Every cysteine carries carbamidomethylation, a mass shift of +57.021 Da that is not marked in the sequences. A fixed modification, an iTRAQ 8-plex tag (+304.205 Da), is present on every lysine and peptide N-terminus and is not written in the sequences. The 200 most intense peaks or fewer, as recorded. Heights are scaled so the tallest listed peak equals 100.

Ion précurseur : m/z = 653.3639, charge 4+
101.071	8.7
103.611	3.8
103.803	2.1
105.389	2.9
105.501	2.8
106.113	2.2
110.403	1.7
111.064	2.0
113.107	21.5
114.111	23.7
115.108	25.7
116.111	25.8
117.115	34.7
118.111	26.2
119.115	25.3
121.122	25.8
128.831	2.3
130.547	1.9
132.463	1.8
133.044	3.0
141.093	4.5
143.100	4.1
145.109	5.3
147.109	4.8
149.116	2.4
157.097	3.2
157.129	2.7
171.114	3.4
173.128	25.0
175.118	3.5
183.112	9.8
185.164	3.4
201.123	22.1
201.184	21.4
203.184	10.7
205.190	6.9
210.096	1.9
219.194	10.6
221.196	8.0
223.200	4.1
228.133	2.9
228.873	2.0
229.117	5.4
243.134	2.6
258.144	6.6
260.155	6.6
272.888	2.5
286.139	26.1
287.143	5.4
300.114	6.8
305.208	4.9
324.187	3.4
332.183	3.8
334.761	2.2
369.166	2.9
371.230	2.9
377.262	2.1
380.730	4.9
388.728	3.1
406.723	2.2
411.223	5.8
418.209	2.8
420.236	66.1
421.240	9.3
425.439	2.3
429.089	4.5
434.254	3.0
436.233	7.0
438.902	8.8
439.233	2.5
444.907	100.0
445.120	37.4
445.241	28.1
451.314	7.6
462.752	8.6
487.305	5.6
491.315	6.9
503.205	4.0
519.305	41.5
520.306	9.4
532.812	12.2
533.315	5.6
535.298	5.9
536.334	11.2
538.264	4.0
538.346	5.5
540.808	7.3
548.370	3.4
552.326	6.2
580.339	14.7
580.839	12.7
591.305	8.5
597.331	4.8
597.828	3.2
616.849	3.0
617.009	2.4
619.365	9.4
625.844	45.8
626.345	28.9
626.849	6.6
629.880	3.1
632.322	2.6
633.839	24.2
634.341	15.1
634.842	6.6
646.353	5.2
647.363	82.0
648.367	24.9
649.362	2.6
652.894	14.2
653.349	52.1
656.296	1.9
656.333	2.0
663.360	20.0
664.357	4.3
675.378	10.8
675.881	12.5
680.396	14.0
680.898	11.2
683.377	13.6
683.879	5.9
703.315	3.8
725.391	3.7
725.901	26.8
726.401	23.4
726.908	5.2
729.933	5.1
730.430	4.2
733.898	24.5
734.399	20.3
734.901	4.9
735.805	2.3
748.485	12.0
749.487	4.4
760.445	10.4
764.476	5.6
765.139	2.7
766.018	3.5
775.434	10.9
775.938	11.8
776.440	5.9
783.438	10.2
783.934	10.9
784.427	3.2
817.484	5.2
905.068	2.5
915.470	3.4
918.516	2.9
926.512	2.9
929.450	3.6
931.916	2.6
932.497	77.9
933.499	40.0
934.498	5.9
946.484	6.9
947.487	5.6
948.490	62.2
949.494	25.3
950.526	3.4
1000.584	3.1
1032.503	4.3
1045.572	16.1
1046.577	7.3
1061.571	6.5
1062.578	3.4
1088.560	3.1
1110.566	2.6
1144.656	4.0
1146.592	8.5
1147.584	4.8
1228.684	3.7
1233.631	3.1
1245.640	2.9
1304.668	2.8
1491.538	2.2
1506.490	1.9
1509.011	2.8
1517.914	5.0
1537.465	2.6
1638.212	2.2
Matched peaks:
451.314,y1+
538.346,y2+
764.476,y4+
540.808,y6++
633.839,y8++
683.377,y9++
733.898,y10++
783.438,y11++
420.236,b1+
519.305,b2+
647.363,b3+
760.445,b4+
817.484,b5+
932.497,b6+
1045.572,b7+
1144.656,b8+
725.391,y10-NH3++
915.470,b6-NH3+
1228.684,b9-NH3+
491.315,a2+
619.365,a3+
258.144,internal TVG
286.139,internal IGD
503.205,internal GECR
101.071,imm Q
133.044,imm C(cam)
305.208,cleaved tag
113.107,tag reporter
114.111,tag reporter
115.108,tag reporter
116.111,tag reporter
117.115,tag reporter
118.111,tag reporter
119.115,tag reporter
121.122,tag reporter
287.143,internal IGD M+1
421.240,b1+ M+1
520.306,b2+ M+1
634.341,y8++ M+1
634.842,y8++ M+2
648.367,b3+ M+1
649.362,b3+ M+2
683.879,y9++ M+1
734.399,y10++ M+1
734.901,y10++ M+2
783.934,y11++ M+1
784.427,y11++ M+2
933.499,b6+ M+1
934.498,b6+ M+2
1046.577,b7+ M+1
Proposed sequence: DVQIGDIVTVGECRP(+15.99)LSK 0.35

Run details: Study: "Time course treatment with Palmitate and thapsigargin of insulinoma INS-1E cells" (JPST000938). The sample material stems from Rattus rattus. Conditions of this sample: material: INS-1E insulinoma cells; strain: INS-1E. Proteins were subjected to digestion with trypsin. Spectra from LTQ Orbitrap Velos, fragmentation method HCD.